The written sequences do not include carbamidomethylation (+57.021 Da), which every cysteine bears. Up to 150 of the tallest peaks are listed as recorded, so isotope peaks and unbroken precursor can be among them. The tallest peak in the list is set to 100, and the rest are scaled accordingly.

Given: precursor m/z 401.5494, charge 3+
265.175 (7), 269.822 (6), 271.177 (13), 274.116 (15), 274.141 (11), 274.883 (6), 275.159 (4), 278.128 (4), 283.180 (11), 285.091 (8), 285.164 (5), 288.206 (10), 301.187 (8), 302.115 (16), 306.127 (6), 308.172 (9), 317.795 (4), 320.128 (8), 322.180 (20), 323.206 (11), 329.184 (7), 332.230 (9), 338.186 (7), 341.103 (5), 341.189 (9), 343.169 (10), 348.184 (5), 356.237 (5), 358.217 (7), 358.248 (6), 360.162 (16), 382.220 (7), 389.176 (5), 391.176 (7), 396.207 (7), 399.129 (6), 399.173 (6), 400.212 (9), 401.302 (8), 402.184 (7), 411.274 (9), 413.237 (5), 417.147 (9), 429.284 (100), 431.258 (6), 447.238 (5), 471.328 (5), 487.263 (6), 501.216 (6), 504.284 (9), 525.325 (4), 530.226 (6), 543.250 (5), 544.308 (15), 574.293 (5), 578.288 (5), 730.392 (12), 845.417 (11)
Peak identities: y3 +KGK 332.23, y4 +P 429.28, y5 +D 544.31, y6 +W 730.39, y7 +D 845.42, b3 +IML 358.22, y4-H2O 411.27, internal-PKG 283.18, internal-MLD 360.16, internal-LDWD 530.23
Putative peptide: IMLDWDPKGK [near certain, 99%]
PTMs: none
Molecular formula: C55H87N13O15S
Monoisotopic mass: 1201.6165 Da
Explained intensity: 36%

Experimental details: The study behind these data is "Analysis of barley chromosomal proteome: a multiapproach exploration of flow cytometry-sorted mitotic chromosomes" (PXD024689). The sample was sourced from Hordeum vulgare. Cleavage enzyme: trypsin. The instrument in this experiment was maXis.